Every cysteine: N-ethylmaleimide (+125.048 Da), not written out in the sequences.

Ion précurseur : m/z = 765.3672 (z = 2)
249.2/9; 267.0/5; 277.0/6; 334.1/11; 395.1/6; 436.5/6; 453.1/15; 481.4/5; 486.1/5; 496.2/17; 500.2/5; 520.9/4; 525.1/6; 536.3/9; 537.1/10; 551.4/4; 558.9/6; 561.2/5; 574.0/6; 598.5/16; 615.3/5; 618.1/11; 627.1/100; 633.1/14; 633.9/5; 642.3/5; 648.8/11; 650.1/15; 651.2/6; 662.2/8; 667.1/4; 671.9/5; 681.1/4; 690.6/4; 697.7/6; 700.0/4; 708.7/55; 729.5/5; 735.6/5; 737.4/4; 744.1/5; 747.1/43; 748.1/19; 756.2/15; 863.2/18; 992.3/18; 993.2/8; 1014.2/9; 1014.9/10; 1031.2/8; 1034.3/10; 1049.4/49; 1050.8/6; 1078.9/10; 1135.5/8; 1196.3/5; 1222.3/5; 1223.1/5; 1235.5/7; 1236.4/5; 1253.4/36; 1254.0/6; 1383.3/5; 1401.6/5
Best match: IYGFGETEHTTFK [confident, 99%]
Modified residues: none | Chemical formula: C71H100N16O22 | Theoretical neutral mass: 1528.7198 Da | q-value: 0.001 | Neutral mass: 1528.720 Da
Identified fragments:
a2+	249.2
b3+	334.1
y3+	395.1
a4+	453.1
y4+	496.2
y9++	525.1
y10++	598.5
y5-H2O+	615.3
y11-H2O++	618.1
y11++	627.1
y5+	633.1
y5+ isotope	633.9
b6+	667.1
y12++	708.7
y6-H2O+	744.1
precursor-H2O++	756.2
y7+	863.2
y8+	992.3
y8+ isotope	993.2
y9-H2O+	1031.2
b9+	1034.3
y9+	1049.4
b10+	1135.5
y10+	1196.3
y11-H2O+	1235.5
y11+	1253.4

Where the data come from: The digest was prepared with trypsin. The measurements used Orbitrap Fusion Lumos as the mass spectrometer and CID for fragmentation. Fragments were measured at unit resolution, so match them within 0.5 m/z.